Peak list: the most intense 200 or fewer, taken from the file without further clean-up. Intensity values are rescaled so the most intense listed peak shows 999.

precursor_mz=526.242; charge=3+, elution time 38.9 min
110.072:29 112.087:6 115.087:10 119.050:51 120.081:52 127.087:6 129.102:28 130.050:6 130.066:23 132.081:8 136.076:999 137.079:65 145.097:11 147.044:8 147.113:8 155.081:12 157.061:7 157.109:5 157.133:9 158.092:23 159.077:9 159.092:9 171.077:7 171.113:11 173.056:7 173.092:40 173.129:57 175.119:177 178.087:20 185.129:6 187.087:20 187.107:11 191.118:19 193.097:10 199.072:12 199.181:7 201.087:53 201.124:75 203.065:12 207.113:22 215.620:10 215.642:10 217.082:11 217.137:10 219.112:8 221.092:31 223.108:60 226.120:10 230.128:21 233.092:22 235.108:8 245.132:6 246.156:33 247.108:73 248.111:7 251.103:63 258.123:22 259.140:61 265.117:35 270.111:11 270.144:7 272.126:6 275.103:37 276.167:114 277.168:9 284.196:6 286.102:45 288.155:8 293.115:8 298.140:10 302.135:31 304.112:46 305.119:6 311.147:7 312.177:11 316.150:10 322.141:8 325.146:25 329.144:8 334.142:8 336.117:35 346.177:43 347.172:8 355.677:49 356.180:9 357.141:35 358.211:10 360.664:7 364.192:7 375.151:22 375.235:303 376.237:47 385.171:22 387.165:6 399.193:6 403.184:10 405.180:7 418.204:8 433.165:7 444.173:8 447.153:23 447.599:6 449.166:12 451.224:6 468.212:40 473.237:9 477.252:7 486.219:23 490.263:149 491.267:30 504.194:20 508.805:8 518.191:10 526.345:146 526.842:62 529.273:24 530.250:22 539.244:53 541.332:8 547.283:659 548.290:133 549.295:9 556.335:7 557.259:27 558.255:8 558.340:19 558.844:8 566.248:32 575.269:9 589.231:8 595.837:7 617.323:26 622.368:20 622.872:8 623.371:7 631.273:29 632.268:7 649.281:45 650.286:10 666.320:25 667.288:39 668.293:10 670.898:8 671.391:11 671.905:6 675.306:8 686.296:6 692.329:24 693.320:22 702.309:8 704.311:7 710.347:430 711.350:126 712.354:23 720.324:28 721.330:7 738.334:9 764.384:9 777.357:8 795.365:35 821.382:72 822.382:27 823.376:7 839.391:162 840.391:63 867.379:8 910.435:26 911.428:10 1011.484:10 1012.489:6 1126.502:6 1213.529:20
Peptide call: YSISDTAEYGDVTR
Estimated probability: 99%
Other candidates: none close
Molecular formula: C67H101N17O27 | Monoisotopic mass: 1575.7053 Da | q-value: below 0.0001 | Protein: Ketol-acid reductoisomerase (NADP(+)) (ilvC, Q0RDI8) | Protein's organism: Frankia alni | Measured neutral mass: 1575.704 Da | Stretches of unproven order: Y1-S2
Matched peaks: immonium R-NH3 (112.087), immonium Y (136.076), immonium Y 13C (137.079), internal-TA-CO (145.097), internal-TA-H2O (155.081), y1-H2O (157.109), y1-NH3 (158.092), internal-GD (173.056), internal-TA (173.092), internal-SI-CO (173.129), y1 (175.119), internal-YG-CO (193.097), internal-DT-H2O (199.072), internal-AE (201.087), internal-SI (201.124), internal-SD (203.065), internal-DT (217.082), internal-YG (221.092), a2 (223.108), b2-H2O (233.092), b2 (251.103), y2-NH3 (259.140), internal-EY-CO (265.117), internal-SIS-H2O (270.144), internal-GDV (272.126), internal-EY-H2O (275.103), y2 (276.167), y2 13C (277.168), internal-SDT-H2O (286.102), internal-SIS (288.155), internal-EY (293.115), internal-ISD-H2O (298.140), internal-TAE (302.135), internal-SDT (304.112), internal-ISD (316.150), internal-YGD (336.117), b3-H2O (346.177), y6++ (355.677), y6++ 13C (356.180), y3-NH3 (358.211), internal-SDTA (375.151), y3 (375.235), y3 13C (376.237), internal-SISD (403.184), y11+++ (405.180), b4 (451.224), y4-NH3 (473.237), y4 (490.263), y4 13C (491.267), y5-H2O (529.273), y5 (547.283), y5 13C (548.290), y5 13C2 (549.295), b5 (566.248), b6-H2O (649.281), b6-H2O 13C (650.286), b6 (667.288), b6 13C (668.293), y6-NH3 (693.320), y6 (710.347), y6 13C (711.350), y6 13C2 (712.354), b7-H2O (720.324), b7-H2O 13C (721.330), b7 (738.334), y7-H2O (821.382), y7-H2O 13C (822.382), y7 (839.391), y7 13C (840.391), b8 (867.379), y8 (910.435), y9 (1011.484), y9 13C (1012.489), y10 (1126.502), y11 (1213.529)

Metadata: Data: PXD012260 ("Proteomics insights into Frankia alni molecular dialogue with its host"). The sample was prepared from Frankia alni ACN14a. Recorded for this sample: strain: ACN14a. Proteolysis was carried out with trypsin. Acquisition was done on Q Exactive.